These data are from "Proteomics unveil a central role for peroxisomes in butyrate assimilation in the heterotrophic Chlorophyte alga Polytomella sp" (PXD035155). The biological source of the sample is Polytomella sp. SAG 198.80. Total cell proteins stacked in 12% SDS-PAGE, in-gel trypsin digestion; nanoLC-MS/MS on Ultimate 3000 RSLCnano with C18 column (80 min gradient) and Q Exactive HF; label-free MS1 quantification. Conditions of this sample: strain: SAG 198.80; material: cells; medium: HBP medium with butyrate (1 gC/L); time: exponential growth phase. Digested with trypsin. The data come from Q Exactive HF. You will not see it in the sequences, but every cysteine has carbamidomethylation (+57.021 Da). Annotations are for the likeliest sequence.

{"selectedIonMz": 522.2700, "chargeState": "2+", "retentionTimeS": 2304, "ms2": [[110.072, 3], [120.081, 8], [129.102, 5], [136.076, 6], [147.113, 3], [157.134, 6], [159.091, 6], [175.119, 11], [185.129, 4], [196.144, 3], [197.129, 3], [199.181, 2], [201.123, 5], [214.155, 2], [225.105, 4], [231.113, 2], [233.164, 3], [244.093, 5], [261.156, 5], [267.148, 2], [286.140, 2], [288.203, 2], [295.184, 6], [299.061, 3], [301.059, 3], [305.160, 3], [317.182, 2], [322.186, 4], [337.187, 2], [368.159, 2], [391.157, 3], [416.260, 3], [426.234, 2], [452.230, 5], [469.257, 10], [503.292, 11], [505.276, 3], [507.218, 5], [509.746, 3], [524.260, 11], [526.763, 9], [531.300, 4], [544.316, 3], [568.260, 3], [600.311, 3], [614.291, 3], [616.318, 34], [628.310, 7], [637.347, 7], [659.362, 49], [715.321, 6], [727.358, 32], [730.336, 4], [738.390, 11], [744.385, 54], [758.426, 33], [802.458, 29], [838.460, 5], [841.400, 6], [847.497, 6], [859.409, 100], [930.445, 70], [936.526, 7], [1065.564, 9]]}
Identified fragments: 859.409 -> y6, 930.445 -> y7, 744.385 -> y5, 616.318 -> y4, 727.358 -> y5-NH3, 175.119 -> y1, 469.257 -> y3, 120.081 -> imm. F, 841.400 -> y6-H2O, 157.134 -> a2, 244.093 -> DQ internal, 452.230 -> y3-NH3, 322.186 -> y2, 185.129 -> b2, 305.160 -> y2-NH3
Proposed sequence: LADQFFFR (confident, 99%)
PTMs: none; Calculated mass: 1042.5236 Da; Mass error: +1.8 ppm; Bond coverage: 7 of 7; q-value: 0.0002; Protein: Uncharacterized protein (PPAR00522_LOCUS9866, A0A7S0UZE5); Location: 129-136; Measured neutral mass: 1042.525 Da; Residues the ladder does not order: none